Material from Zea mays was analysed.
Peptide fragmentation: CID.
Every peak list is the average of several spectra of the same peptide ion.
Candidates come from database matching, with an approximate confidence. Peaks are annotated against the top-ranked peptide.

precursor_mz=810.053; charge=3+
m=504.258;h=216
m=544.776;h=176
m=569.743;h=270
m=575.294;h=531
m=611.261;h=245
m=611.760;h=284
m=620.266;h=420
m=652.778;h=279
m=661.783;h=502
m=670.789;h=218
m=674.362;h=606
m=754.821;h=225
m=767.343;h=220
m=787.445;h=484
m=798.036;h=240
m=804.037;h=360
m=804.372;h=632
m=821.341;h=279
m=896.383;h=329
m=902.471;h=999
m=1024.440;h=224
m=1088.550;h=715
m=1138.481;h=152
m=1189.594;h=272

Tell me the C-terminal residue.
K = lysine.

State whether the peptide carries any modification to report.
Yes. Reportable: carbamidomethylation on C6.

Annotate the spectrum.
504.258 y4, 575.294 y5, 674.362 y6, 787.445 y7, 902.471 y8, 1088.550 y9, 544.776 y9++, 1189.594 y10, 767.343 b7, 896.383 b8, 1024.440 b9, 1138.481 b10, 569.743 b10++, 620.266 b11++, 670.789 b12++, 821.341 b14++, 611.261 b11-H2O++, 661.783 b12-H2O++, 754.821 b13-H2O++, 804.037 parent-H2O+++, 804.372 parent-NH3+++, 611.760 b11-H2O++ isotope

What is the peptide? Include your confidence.
STPHAC[Carbamidomethyl]LEQNTTWDLVADIEK [99%]